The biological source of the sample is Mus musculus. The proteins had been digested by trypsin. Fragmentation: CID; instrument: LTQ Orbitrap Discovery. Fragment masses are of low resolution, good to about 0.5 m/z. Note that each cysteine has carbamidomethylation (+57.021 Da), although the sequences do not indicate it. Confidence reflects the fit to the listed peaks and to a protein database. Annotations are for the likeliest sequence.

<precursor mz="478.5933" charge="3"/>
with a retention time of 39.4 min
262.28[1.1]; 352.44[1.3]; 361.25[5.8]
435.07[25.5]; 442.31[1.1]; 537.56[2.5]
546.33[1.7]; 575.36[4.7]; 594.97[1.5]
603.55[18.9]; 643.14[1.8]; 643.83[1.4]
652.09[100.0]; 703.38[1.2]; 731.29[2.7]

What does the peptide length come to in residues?
Its length is 12 residues.

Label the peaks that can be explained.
{"y3": 361.25, "y11+++": 435.07, "y5": 575.36, "y10++": 603.55, "y11++": 652.09, "b6": 731.29}

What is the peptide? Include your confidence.
MPNQFLKVDVSR - 0.99

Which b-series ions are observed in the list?
b6.

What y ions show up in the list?
y3, y5, y10 and y11.

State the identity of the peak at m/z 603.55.
The ion at m/z 603.55 is y10++, corresponding to the last 10 residues (NQFLKVDVSR), charge 2+.